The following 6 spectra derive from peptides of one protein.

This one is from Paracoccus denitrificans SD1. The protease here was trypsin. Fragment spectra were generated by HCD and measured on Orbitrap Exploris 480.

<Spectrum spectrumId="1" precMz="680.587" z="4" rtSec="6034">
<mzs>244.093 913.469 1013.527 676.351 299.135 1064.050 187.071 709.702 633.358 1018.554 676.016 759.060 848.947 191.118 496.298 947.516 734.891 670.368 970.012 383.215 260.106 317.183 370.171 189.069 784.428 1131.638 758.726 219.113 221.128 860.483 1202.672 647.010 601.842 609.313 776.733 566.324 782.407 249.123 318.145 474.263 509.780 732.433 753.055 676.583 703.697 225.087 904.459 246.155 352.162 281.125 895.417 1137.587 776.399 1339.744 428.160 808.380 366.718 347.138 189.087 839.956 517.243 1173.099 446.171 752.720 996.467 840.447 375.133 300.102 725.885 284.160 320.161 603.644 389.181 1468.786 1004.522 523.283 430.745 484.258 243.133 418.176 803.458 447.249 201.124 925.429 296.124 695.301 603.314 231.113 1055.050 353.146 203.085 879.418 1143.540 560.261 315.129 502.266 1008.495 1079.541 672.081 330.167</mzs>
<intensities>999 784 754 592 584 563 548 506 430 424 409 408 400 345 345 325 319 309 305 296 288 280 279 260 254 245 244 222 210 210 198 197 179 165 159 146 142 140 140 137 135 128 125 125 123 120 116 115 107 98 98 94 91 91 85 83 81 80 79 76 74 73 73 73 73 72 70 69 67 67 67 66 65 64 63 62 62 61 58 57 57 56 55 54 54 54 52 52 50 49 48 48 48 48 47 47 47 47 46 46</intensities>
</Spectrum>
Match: GEGMAFTSLEEVEHALASGAVHLHAR (very strong, 99%)
Peak annotations: 244.093: b3+, 913.469: y17++, 1013.527: y19++, 676.351: y19+++ isotope, 1064.050: y20++, 187.071: b2+, 709.702: y20+++, 633.358: y5+, 1018.554: y10+, 676.016: y19+++, 759.060: y21+++ isotope, 848.947: y16++, 191.118: AF-CO internal, 496.298: y4+, 947.516: y9+, 734.891: y14++, 670.368: y13++, 970.012: y18++, 383.215: y3+, 260.106: GMA internal, 317.183: y5++, 189.069: GM internal, 784.428: y15++, 1131.638: y11+, 758.726: y21+++, 219.113: AF internal, 221.128: FT-CO internal, 860.483: y8+, 1202.672: y12+, 647.010: y18+++, 601.842: y12++, 609.313: y17+++, 566.324: y11++, 782.407: y22+++, 249.123: FT internal, 474.263: y9++, 509.780: y10++, 732.433: y6+, 904.459: y17-H2O++, 246.155: y2+, 1137.587: y21++, 1339.744: y13+, 428.160: b5-H2O+, 366.718: y6++, 347.138: a4+, 189.087: TS internal, 1173.099: y22++, 446.171: b5+, 375.133: b4+, 725.885: y14-H2O++, 320.161: AFT internal, 1468.786: y14+, 1004.522: y19-H2O++, 523.283: y15+++, 430.745: y8++, 243.133: LE internal, 418.176: a5+, 803.458: y7+, 447.249: y13+++, 201.124: SL internal, 231.113: FT-H2O internal, 1055.050: y20-H2O++, 203.085: MA internal, 330.167: SLE internal

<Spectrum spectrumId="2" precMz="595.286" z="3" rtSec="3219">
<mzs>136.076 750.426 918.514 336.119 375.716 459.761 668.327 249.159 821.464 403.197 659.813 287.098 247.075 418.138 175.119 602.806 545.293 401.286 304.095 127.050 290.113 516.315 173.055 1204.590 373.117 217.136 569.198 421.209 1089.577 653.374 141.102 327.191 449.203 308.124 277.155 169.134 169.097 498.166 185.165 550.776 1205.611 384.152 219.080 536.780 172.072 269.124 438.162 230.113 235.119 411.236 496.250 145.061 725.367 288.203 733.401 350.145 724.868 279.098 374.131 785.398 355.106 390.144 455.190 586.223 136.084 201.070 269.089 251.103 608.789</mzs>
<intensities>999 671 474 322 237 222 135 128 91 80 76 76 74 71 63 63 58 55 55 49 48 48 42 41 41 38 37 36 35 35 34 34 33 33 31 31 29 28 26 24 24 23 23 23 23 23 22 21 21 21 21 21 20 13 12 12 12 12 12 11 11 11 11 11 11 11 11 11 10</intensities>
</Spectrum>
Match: GDYIMDGNPAPHDILR (very strong, 99%)
Peak annotations: 136.076: imm Y, 750.426: y6+, 918.514: y8+, 336.119: b3+, 375.716: y6++, 459.761: y8++, 668.327: y12++, 249.159: YI-CO internal, 821.464: y7+, 659.813: y12-NH3++, 287.098: DGN internal, 247.075: MD internal, 418.138: MDGN internal, 175.119: y1+, 602.806: y11++, 545.293: y10++, 401.286: y3+, 304.095: MDG internal, 516.315: y4+, 173.055: b2+, 421.209: a4+, 1089.577: y10+, 653.374: y5+, 141.102: PA-CO internal, 327.191: y5++, 449.203: b4+, 308.124: a3+, 277.155: YI internal, 169.097: PA internal, 384.152: DGNP internal, 219.080: MD-CO internal, 536.780: y10-NH3++, 172.072: GN internal, 269.124: GNP internal, 235.119: PH internal, 411.236: y7++, 145.061: a2+, 725.367: y13++ isotope, 288.203: y2+, 733.401: y6-NH3+, 350.145: PHD internal, 724.868: y13++, 279.098: DY internal, 251.103: DY-CO internal

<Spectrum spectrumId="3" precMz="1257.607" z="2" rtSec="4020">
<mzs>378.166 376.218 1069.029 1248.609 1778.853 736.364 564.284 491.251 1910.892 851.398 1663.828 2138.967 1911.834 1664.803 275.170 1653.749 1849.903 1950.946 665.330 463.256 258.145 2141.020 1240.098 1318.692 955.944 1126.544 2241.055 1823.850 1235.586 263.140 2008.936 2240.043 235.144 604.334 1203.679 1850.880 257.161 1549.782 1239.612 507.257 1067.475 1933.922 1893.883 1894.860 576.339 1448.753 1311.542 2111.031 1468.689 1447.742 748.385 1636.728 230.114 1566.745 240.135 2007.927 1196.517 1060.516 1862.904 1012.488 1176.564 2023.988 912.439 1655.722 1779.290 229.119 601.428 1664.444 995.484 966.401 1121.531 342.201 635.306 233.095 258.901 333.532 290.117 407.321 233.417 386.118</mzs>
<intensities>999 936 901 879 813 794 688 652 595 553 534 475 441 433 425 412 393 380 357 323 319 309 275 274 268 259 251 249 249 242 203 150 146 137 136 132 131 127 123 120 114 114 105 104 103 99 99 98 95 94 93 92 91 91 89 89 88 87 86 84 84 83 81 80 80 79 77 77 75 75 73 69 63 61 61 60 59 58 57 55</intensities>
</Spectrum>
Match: YVDLISGISVRDETDDATGMTQK (very strong, 99%)
Peak annotations: 378.166: b3+, 376.218: y3+, 1069.029: y20++, 1248.609: parent-H2O++, 1778.853: b16+, 736.364: y7+, 564.284: y5+, 491.251: b4+, 1910.892: y18+, 851.398: y8+, 1663.828: b15+, 2138.967: b20+, 275.170: y2+, 1653.749: y15+, 1849.903: b17+, 1950.946: b18+, 665.330: y6+, 463.256: a4+, 258.145: y2-NH3+, 1318.692: b12+, 955.944: y18++, 1126.544: y21++, 2241.055: b21+ isotope, 1823.850: y17+, 263.140: b2+, 2008.936: b19+ isotope, 2240.043: b21+, 235.144: a2+, 604.334: b5+, 1203.679: b11+, 257.161: y2-H2O+, 507.257: y4+, 1067.475: y10+, 1933.922: b18-NH3+, 1893.883: y18-NH3+, 576.339: a5+, 1448.753: b13+ isotope, 1311.542: y12+, 1447.742: b13+, 748.385: b7+, 1636.728: y15-NH3+, 230.114: TQ internal, 2007.927: b19+, 1196.517: y11+, 1060.516: y20-NH3++, 1012.488: y19++, 2023.988: y19+, 912.439: y17++, 229.119: DL internal, 995.484: b19-H2O++, 342.201: DLI internal, 233.095: MT internal, 290.117: TGM internal

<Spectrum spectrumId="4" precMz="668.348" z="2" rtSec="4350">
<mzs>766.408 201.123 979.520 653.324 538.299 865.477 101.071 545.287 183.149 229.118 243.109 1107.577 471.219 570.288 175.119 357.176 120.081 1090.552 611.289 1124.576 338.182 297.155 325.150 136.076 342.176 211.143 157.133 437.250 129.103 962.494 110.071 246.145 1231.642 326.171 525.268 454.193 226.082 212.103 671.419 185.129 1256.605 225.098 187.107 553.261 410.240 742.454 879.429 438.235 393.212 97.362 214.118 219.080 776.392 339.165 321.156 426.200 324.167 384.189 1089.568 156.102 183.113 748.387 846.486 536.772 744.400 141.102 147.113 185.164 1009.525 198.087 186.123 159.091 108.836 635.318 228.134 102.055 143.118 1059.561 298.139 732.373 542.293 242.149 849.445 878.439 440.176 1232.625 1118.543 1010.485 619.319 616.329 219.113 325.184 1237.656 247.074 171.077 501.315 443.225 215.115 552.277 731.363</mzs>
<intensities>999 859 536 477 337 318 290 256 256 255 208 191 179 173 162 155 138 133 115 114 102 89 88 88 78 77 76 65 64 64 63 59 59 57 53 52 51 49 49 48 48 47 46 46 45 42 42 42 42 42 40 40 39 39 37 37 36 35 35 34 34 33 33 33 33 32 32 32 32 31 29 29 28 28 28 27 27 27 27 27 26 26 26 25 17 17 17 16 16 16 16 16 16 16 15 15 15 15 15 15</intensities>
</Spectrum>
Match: DIQNVIDTVYR (very strong, 99%)
Peak annotations: 766.408: y6+, 201.123: a2+, 979.520: y8+, 653.324: y5+, 538.299: y4+, 865.477: y7+, 101.071: imm Q, 545.287: y9-H2O++, 229.118: b2+, 243.109: QN internal, 1107.577: y9+, 471.219: b4+, 570.288: b5+, 175.119: y1+, 357.176: b3+, 1090.552: y9-NH3+, 338.182: y2+, 136.076: imm Y, 342.176: QNV internal, 437.250: y3+, 962.494: y8-NH3+, 454.193: b4-NH3+, 553.261: b5-NH3+, 214.118: NV internal, 339.165: b3-H2O+, 321.156: y2-NH3+, 1089.568: y9-H2O+, 186.123: NV-CO internal, 635.318: y5-H2O+, 542.293: a5+, 242.149: IQ internal, 443.225: a4+, 215.115: QN-CO internal, 552.277: b5-H2O+

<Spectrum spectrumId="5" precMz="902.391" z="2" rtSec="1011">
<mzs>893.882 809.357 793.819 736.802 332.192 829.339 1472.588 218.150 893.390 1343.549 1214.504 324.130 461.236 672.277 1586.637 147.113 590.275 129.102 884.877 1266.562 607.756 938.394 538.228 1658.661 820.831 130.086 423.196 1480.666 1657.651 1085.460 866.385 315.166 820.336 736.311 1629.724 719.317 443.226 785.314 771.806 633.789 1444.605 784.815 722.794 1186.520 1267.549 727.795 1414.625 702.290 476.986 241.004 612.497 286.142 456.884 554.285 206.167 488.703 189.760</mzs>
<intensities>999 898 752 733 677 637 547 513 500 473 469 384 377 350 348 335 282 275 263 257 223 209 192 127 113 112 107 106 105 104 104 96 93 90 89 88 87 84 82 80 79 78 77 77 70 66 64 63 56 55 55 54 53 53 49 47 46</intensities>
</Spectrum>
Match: GEHVDRDEFEEENAK (very strong, 99%)
Peak annotations: 893.882: parent-NH3++, 809.357: b7+, 793.819: b13++, 736.802: b12++, 332.192: y3+, 829.339: b14++, 1472.588: b12+, 218.150: y2+, 893.390: parent-H2O++, 1343.549: b11+, 1214.504: b10+, 324.130: b3+, 461.236: y4+, 672.277: b11++, 1586.637: b13+, 147.113: y1+, 590.275: y5+, 129.102: y1-H2O+, 1266.562: y10+, 607.756: b10++, 938.394: b8+, 538.228: b5+, 1658.661: b14+ isotope, 820.831: b14-NH3++, 130.086: y1-NH3+, 423.196: b4+, 1480.666: y12+, 1657.651: b14+, 1085.460: b9+, 866.385: y7+, 315.166: y3-NH3+, 820.336: b14-H2O++, 719.317: y6+, 443.226: y4-H2O+, 785.314: b13-NH3++, 633.789: y10++, 784.815: b13-H2O++, 727.795: b12-H2O++, 702.290: y6-NH3+

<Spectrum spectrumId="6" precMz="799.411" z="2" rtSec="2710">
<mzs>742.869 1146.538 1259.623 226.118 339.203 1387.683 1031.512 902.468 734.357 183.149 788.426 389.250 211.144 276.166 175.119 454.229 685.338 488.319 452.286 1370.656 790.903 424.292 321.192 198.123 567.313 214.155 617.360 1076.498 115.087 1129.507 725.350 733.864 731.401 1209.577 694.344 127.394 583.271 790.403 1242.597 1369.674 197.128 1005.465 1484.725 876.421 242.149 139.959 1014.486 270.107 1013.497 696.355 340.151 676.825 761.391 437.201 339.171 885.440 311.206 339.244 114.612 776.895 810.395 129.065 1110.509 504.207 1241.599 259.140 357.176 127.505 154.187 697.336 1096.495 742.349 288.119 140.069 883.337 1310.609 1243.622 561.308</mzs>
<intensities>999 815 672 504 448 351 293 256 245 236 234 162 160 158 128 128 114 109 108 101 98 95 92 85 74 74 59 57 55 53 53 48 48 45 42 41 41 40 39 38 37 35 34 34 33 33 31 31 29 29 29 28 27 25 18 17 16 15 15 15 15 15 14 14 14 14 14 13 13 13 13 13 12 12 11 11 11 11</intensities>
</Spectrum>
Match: LPQIDENGNEVITR (very strong, 99%)
Peak annotations: 742.869: y13++, 1146.538: y10+, 1259.623: y11+, 226.118: PQ internal, 339.203: b3+, 1387.683: y12+, 1031.512: y9+, 902.468: y8+, 734.357: y13-NH3++, 183.149: a2+, 788.426: y7+, 389.250: y3+, 211.144: b2+, 276.166: y2+, 175.119: y1+, 454.229: PQID internal, 685.338: y12-H2O++, 488.319: y4+, 452.286: b4+, 1370.656: y12-NH3+, 790.903: parent-NH3++, 424.292: a4+, 321.192: b3-H2O+, 198.123: PQ-CO internal, 567.313: b5+, 214.155: QI-CO internal, 617.360: y5+, 1129.507: y10-NH3+, 733.864: y13-H2O++, 731.401: y6+, 1209.577: b11+, 694.344: y12++, 583.271: PQIDE internal, 790.403: parent-H2O++, 1242.597: y11-NH3+, 1369.674: y12-H2O+, 1484.725: y13+, 242.149: QI internal, 1014.486: y9-NH3+, 1013.497: y9-H2O+, 696.355: b6+, 885.440: y8-NH3+, 311.206: a3+, 810.395: b7+, 1110.509: b10+, 259.140: y2-NH3+, 357.176: QID internal

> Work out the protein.
DNA-directed RNA polymerase subunit beta' (rpoC, A1B017).

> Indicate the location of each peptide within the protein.
GEGMAFTSLEEVEHALASGAVHLHAR (525-550), LPQIDENGNEVITR (555-568), DIQNVIDTVYR (601-611), YVDLISGISVRDETDDATGMTQK (1033-1055), GDYIMDGNPAPHDILR (1202-1217), GEHVDRDEFEEENAK (1272-1286).

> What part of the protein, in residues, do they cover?
105 of the 1402 residues, or 7%.